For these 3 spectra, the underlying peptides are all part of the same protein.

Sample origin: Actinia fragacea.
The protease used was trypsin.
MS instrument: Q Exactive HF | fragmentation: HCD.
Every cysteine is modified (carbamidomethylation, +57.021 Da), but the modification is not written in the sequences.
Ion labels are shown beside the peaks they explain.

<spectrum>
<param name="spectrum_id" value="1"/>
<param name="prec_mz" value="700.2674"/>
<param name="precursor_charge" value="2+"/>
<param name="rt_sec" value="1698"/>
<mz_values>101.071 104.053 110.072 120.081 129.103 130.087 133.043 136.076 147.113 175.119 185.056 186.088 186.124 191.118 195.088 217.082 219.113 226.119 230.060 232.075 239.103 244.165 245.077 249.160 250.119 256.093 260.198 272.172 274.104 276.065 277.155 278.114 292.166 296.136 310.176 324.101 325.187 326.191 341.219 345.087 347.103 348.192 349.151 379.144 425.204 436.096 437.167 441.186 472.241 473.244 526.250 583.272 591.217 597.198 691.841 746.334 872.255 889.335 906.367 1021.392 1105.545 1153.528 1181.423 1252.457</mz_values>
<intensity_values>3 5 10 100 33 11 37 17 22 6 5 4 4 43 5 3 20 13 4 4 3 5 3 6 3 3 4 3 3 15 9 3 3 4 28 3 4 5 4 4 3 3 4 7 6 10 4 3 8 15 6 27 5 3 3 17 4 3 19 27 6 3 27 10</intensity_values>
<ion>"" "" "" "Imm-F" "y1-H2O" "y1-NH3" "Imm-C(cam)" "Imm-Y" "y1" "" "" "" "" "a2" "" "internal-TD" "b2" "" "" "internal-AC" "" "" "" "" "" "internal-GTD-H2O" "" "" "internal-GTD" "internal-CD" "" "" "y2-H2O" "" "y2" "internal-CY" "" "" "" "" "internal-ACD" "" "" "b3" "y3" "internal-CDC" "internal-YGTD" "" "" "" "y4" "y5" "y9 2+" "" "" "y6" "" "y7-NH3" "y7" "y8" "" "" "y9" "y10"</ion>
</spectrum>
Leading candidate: FACDCYGTDYK (confidence 0.99)

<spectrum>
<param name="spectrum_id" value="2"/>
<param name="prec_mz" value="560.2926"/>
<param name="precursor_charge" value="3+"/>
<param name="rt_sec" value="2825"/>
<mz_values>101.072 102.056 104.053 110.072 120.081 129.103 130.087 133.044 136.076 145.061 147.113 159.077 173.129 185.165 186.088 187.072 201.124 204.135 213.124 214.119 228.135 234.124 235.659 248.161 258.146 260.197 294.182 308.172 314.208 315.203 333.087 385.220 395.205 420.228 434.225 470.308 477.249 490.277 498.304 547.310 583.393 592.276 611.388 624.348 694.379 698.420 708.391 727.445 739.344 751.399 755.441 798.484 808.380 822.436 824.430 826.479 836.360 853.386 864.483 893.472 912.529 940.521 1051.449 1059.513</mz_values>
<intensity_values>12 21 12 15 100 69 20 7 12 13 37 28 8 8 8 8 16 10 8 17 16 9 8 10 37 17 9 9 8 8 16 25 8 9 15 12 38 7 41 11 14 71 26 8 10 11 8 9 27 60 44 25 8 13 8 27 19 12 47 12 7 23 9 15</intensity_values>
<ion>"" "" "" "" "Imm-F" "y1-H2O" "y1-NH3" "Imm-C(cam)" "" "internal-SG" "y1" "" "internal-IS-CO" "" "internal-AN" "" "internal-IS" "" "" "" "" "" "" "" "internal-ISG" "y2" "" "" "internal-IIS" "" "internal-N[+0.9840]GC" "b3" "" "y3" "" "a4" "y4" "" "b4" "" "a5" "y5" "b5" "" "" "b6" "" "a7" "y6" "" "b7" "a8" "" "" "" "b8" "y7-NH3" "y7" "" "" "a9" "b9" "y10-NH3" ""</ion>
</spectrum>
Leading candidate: LRDIISGANFN[+0.9840]GCLK (confidence 0.99)

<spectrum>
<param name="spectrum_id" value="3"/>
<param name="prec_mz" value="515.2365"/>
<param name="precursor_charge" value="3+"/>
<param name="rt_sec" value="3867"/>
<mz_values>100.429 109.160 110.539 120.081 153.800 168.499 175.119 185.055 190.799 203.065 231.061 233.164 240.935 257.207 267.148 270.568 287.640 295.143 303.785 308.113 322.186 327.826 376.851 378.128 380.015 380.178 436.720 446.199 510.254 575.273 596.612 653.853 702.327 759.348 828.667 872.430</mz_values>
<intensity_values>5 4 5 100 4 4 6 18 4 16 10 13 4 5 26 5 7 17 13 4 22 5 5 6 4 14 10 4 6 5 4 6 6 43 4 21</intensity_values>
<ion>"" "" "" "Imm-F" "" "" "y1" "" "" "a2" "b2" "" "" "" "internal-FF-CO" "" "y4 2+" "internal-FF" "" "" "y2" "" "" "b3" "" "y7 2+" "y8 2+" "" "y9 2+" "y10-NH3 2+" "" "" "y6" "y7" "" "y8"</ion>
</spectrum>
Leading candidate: DDFFFIGGAHDFR (confidence 0.99)

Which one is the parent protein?
EGF and laminin G domain-containing protein-like (LOC116295432, A0A6P8HRT5, Actinia tenebrosa).

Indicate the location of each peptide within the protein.
DDFFFIGGAHDFR (153-165), LRDIISGANFNGCLK (167-181), FACDCYGTDYK (401-411).

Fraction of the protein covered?
3% coverage, from 39 of 1158 residues.